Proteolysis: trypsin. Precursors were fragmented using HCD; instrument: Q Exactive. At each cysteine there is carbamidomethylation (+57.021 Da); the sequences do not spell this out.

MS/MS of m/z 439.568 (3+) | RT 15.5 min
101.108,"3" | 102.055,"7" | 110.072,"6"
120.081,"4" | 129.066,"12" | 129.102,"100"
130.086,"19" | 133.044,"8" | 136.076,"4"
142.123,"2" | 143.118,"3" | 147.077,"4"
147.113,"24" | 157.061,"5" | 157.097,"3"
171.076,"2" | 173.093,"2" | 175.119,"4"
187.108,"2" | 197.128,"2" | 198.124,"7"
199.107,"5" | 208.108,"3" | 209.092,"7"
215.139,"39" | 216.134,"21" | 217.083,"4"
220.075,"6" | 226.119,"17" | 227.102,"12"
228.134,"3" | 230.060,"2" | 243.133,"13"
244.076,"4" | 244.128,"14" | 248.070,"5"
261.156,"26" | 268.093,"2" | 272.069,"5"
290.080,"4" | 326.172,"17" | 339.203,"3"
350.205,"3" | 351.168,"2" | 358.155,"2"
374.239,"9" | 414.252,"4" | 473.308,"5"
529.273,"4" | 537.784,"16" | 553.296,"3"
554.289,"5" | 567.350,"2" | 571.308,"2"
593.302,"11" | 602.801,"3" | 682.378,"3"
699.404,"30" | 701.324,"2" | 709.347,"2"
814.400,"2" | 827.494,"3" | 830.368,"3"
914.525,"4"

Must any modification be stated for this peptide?
None.

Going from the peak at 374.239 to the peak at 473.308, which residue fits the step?
Spacing 99.069 -> valine (V), residue mass 99.068.

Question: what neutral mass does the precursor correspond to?
1315.682 Da = 3 × (m/z − 1.00728).

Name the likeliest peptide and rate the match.
IECSKPEVLNK (confidence 99%)

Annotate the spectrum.
y1 +K at 147.113; y2 +N at 261.156; y3 +L at 374.239; y4 +V at 473.308; y6 +PE at 699.404; y6(2+) at 350.205; y7 +K at 827.494; y7(2+) at 414.252; y8 +S at 914.525; y9(2+) +C at 537.784; b2 +IE at 243.133; y1-H2O at 129.102; y1-NH3 at 130.086; y2-NH3 at 244.128; y6-NH3 at 682.378; y9-NH3(2+) at 529.273; y10-H2O(2+) at 593.302; a2 at 215.139; int(SK-H2O) at 198.124; int(PE-CO) at 199.107; int(PE-H2O) at 209.092; int(SK) at 216.134; int(CS-CO) at 220.075; int(PE) at 227.102; int(LN) at 228.134; int(CS-H2O) at 230.060; int(CS) at 248.070; int(EC-H2O) at 272.069; int(EC) at 290.080; int(PEV) at 326.172; int(PEVLN) at 553.296; imm K at 101.108; imm E at 102.055; imm C(cam) at 133.044

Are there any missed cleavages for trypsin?
There are none.